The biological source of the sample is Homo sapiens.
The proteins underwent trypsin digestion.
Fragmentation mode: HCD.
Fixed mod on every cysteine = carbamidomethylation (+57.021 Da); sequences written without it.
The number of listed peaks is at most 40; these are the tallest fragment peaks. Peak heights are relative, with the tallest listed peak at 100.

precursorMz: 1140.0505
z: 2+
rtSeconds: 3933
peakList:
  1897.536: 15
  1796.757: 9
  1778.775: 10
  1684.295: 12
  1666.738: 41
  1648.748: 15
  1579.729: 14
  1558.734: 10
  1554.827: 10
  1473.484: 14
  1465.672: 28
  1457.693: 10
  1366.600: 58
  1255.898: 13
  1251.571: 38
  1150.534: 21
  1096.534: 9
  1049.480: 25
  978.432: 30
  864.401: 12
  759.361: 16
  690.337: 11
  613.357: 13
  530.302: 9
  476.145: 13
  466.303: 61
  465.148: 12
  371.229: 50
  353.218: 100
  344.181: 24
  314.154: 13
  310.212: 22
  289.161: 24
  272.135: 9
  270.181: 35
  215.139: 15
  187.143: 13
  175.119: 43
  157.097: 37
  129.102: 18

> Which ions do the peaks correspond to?
175.12 is y1, 289.16 is y2, 530.30 is y4, 690.34 is y5, 864.40 is y7, 978.43 is y8, 1049.48 is y9, 1150.53 is y10, 1251.57 is y11, 1366.60 is y12, 1465.67 is y13, 1579.73 is y14, 1666.74 is y15, 157.10 is b1, 270.18 is b2, 371.23 is b3, 613.36 is b5, 272.14 is y2-NH3, 759.36 is y6-H2O, 1648.75 is y15-H2O, 1778.78 is y16-NH3, 353.22 is b3-H2O, 466.30 is b4-H2O, 129.10 is a1, 187.14 is internal-LT-CO, 215.14 is internal-LT, 344.18 is internal-TLE

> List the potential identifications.
[Carbamyl]-ILTLESNVDTTANSSCQINR (almost certain)

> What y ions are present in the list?
y1, y2, y4, y5, y7, y8, y9, y10, y11, y12, y13, y14 and y15.

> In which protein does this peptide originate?
Striatin (STRN, O43815), residues 650 to 669.

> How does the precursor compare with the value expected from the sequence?
The error is +0.2 ppm, given a calculated m/z of 1140.0502.

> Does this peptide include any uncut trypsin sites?
Missed cleavages: none.